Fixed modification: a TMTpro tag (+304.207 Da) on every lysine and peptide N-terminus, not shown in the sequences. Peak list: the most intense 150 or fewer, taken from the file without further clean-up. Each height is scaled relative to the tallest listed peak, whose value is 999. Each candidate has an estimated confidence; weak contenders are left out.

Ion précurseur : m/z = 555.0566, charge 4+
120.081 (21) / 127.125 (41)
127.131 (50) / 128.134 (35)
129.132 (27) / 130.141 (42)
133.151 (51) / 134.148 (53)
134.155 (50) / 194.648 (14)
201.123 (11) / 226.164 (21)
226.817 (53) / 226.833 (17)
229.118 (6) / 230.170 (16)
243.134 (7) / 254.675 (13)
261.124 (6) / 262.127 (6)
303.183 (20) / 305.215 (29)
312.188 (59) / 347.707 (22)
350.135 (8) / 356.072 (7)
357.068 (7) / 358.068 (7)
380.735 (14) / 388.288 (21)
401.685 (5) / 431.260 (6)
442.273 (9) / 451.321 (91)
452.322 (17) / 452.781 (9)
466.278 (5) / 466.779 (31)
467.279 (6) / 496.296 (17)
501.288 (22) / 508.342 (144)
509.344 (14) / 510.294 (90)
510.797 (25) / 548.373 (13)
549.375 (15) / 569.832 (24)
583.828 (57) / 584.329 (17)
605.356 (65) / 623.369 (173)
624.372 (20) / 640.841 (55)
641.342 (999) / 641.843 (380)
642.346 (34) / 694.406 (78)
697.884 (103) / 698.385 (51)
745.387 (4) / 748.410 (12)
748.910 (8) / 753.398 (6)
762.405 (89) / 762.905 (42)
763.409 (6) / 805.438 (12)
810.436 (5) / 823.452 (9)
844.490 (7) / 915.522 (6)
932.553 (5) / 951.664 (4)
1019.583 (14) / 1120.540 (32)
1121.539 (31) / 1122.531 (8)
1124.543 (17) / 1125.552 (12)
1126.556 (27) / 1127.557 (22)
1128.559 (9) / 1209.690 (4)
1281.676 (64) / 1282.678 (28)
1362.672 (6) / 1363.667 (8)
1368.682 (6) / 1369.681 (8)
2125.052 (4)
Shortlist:
  LRGETASFDIEAN[Deamidated]GK (prob. 99%)
Elemental formula: C84[13C]14H159N21[15N]4O32
Theoretical neutral mass: 2216.1934 Da
Intensity explained: 86%
Cleavages seen: 11 of 14
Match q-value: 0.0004
Measured neutral mass: 2216.197 Da
Identified fragments:
| m/z | ion |
|---|---|
| 641.342 | b9++ |
| 641.843 | b9++ 13C |
| 623.369 | y3 |
| 508.342 | y2 |
| 697.884 | b10++ |
| 451.321 | y1 |
| 510.294 | b7++ |
| 762.405 | b11++ |
| 694.406 | y4 |
| 605.356 | y3-H2O |
| 1281.676 | b9 |
| 312.188 | y3++ |
| 583.828 | b8++ |
| 134.148 | tag reporter |
| 698.385 | b10++ 13C |
| 133.151 | tag reporter |
| 134.155 | tag reporter |
| 127.131 | tag reporter |
| 762.905 | b11++ 13C |
| 130.141 | tag reporter |
| 127.125 | tag reporter |
| 128.134 | tag reporter |
| 642.346 | b9++ 13C2 |
| 466.779 | b6++ |
| 305.215 | whole tag |
| 1282.678 | b9 13C |
| 129.132 | tag reporter |
| 510.797 | b7++ 13C |
| 501.288 | b7-H2O++ |
| 347.707 | y4++ |
| 226.164 | y1++ |
| 120.081 | immonium F |
| 624.372 | y3 13C |
| 452.322 | y1 13C |
| 584.329 | b8++ 13C |
| 1019.583 | b7 |
| 509.344 | y2 13C |
| 380.735 | b4++ |
| 254.675 | y2++ |
| 805.438 | y5-H2O |
| 201.123 | internal-DI-CO |
| 823.452 | y5 |
| 350.135 | internal-SFD |
| 844.490 | b5-NH3 |
| 243.134 | internal-IE |
| 915.522 | b6-NH3 |
| 229.118 | internal-DI |
| 763.409 | b11++ 13C2 |
| 753.398 | b11-H2O++ |
| 431.260 | b5++ |
| 467.279 | b6++ 13C |
| 932.553 | b6 |

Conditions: The protease used was trypsin. For these measurements the instrument was Orbitrap Fusion Lumos.